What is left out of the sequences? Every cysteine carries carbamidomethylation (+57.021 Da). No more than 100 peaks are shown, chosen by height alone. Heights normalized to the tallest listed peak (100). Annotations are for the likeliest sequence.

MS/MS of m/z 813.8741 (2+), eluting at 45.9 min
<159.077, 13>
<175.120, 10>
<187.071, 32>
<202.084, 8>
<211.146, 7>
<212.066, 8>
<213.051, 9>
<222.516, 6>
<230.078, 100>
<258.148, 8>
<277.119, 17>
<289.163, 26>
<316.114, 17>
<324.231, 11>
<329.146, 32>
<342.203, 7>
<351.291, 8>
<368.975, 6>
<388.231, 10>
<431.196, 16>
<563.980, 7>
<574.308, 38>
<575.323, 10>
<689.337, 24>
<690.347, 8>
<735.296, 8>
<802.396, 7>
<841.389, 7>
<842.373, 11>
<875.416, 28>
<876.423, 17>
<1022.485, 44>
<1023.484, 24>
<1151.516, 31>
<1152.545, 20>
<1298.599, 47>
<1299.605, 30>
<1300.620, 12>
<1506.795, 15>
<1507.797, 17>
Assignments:
m/z 175.120: y1
m/z 289.163: y3
m/z 388.231: y4
m/z 574.308: y5
m/z 689.337: y6
m/z 875.416: y7
m/z 1022.485: y8
m/z 1151.516: y9
m/z 1298.599: y10
m/z 230.078: b2
m/z 329.146: b3
m/z 212.066: b2-H2O
m/z 213.051: b2-NH3
m/z 735.296: b6-NH3
m/z 202.084: a2
m/z 277.119: internal-FE
m/z 876.423: y7 iso1
m/z 1023.484: y8 iso1
m/z 1299.605: y10 iso1
Best match: DNVFEFWDWVGGR [very strong, 99%]
PTMs: none
Elemental formula: C77H99N19O21
Theoretical neutral mass: 1625.7263 Da
Mass error: +4.5 ppm
Share of listed intensity explained: 68%
Observed mass: 1625.734 Da
Residues the ladder does not order: D1-N2

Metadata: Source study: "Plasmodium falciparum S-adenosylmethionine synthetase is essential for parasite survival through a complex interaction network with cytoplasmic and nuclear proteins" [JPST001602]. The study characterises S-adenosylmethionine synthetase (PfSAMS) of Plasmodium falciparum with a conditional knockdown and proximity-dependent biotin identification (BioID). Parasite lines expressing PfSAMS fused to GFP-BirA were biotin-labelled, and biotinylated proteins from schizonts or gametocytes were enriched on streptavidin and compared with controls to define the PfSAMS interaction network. Recorded for this sample: organism: Plasmodium falciparum; strain: NF54; extract: streptavidin pull-down of biotinylated proteins; method: nanoLC-MS/MS Orbitrap Exploris 480 DDA positive mode. The digestion used trypsin. Precursor fragmentation: HCD.